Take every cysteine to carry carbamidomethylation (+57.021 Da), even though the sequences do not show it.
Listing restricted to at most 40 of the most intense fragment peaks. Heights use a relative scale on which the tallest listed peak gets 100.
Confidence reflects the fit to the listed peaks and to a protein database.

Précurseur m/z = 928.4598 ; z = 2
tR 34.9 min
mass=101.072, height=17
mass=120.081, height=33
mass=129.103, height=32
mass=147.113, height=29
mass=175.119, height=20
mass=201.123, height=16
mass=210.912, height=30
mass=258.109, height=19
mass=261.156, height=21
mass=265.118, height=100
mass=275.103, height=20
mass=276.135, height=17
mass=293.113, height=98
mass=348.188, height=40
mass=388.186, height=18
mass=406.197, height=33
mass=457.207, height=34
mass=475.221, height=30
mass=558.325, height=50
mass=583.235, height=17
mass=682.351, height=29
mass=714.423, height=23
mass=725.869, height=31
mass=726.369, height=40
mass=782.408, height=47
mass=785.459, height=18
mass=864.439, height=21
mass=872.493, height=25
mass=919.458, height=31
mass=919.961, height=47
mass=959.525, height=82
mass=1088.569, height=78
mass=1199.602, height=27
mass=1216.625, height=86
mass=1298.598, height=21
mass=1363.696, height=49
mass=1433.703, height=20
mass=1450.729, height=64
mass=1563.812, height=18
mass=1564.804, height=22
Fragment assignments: 101.072 -> Imm-Q, 120.081 -> Imm-F, 129.103 -> y1-H2O, 147.113 -> y1, 201.123 -> internal LS, 258.109 -> internal QE, 261.156 -> y2, 265.118 -> a2, 275.103 -> b2-H2O, 276.135 -> internal FQ, 293.113 -> b2, 348.188 -> y3, 388.186 -> b3-H2O, 406.197 -> b3, 475.221 -> b4-H2O, 558.325 -> y5, 682.351 -> y12²⁺, 714.423 -> y6, 725.869 -> y13²⁺, 726.369 -> y13²⁺ M+1, 782.408 -> y14²⁺, 785.459 -> y7, 872.493 -> y8, 919.458 -> p-H2O²⁺, 919.961 -> p-H2O²⁺ M+1, 959.525 -> y9, 1088.569 -> y10, 1199.602 -> y11-NH3, 1216.625 -> y11, 1298.598 -> b11, 1363.696 -> y12, 1433.703 -> y13-NH3, 1450.729 -> y13, 1563.812 -> y14, 1564.804 -> y14 M+1
Putative peptide: EYLSFQESSARPISNK [good, 90%]
Molecular formula: C81H126N22O28
Precursor mass error: -3.3 ppm
Explained intensity: 92%
Cleavages seen: 13 of 15
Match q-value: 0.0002
Protein match: glutathione transferase (LOC116306842, A0A6P8IZ88)
Position in protein: 198-213
Measured neutral mass: 1854.905 Da
Stretches of unproven order: E1-Y2, P12-I13

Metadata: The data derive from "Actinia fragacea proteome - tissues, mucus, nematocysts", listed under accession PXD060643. In terms of species, the sample is from Actinia fragacea. Proteome survey of the sea anemone Actinia fragacea, comparing the venomous nematocyst extract with four tissues (acrorhagi, tentacles, mesenteric filaments, column) and mucus secretion. Nematocysts were isolated from pooled tentacles of specimen batches, and tissues and mucus were dissected from three specimens, to catalogue toxins, antimicrobial peptides and other bioactive proteins. Sample details: extract: SDT buffer protein extract, trypsin digest. The proteins were cleaved with trypsin. Instrument used: Q Exactive HF. Fragmentation used: HCD.